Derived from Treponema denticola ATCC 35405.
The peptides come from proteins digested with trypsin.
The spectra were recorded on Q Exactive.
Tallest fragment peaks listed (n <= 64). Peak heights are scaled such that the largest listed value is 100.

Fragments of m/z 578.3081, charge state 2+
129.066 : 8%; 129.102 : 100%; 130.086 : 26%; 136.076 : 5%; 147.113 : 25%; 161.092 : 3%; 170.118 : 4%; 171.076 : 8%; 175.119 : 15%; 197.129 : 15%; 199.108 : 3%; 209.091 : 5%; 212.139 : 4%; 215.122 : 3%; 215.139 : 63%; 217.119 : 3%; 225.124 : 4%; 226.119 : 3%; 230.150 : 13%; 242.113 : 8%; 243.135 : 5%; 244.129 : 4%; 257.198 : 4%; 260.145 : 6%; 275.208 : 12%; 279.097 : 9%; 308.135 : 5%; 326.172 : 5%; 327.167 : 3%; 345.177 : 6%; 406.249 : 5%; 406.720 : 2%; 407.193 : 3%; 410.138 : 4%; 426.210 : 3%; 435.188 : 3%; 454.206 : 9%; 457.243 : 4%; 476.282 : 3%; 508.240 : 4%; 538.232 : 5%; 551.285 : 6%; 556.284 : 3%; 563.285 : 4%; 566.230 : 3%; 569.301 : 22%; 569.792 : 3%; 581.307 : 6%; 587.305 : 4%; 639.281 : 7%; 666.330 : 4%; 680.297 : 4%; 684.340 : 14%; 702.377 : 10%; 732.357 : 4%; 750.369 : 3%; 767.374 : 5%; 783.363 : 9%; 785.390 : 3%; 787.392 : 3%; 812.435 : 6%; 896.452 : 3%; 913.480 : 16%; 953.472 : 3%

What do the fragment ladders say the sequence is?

The precursor at m/z 578.3081, charge 2+, has a neutral mass of 1154.602 Da.

From the C-terminus, the y series, with water plus one proton (19.018) as its origin:
y1 147.113: +128.095 = K
y2 275.208: +128.095 = K
y3 406.249: +131.041 = M
y5 684.340: +278.091 = maybe D + Y, or F + M, or M + M(+15.99); order not shown
y6 812.435: +128.095 = K
y7 913.480: +101.045 = T
What remains between the final y ion and the whole peptide (MH+)? 242.13 = maybe E + L/I, or K + N; order not shown

b ladder, read from the N-terminal end, beginning with a proton (1.007):
b2 243.135: +242.128 = maybe E + L/I, or K + N; order not shown
b(n) 587.305: +344.170 = residues left unassigned
b(n) 750.369: +163.064 = Y
Going from the last b ion to the whole peptide (MH+ minus water): 387.23 = residues left unassigned

Given the precursor mass, the b ion at 587.305 and the y ion at 684.340 break bonds that are 115.03 apart: D

Sequence with mass gaps: [gap 242.128]TKDYMKK.

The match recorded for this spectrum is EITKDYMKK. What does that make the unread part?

242.128 Da is EI, whose residues add up to 242.127.
Calculated mass 1154.601 Da; observed 1154.602 Da.

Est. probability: 99%
Assigned peaks: 129.10 [y1-H2O+], 130.09 [y1-NH3+], 136.08 [imm(Y)], 147.11 [y1+], 212.14 [int(TK-H2O)], 215.14 [a2+], 225.12 [b2-H2O+], 230.15 [int(TK)], 243.14 [b2+], 244.13 [int(KD)], 257.20 [y2-H2O+], 260.15 [int(MK)], 275.21 [y2+], 279.10 [int(DY)], 326.17 [b3-H2O+], 327.17 [int(TKD-H2O)], 345.18 [int(TKD)], 406.25 [y3+], 406.72 [y6++], 407.19 [int(KDY)], 410.14 [int(DYM)], 457.24 [y7++], 508.24 [int(TKDY)], 538.23 [int(KDYM)], 569.79 [precursor-NH3++], 587.31 [b5+], 666.33 [y5-H2O+], 684.34 [y5+], 732.36 [b6-H2O+], 750.37 [b6+], 812.44 [y6+], 896.45 [y7-NH3+], 913.48 [y7+]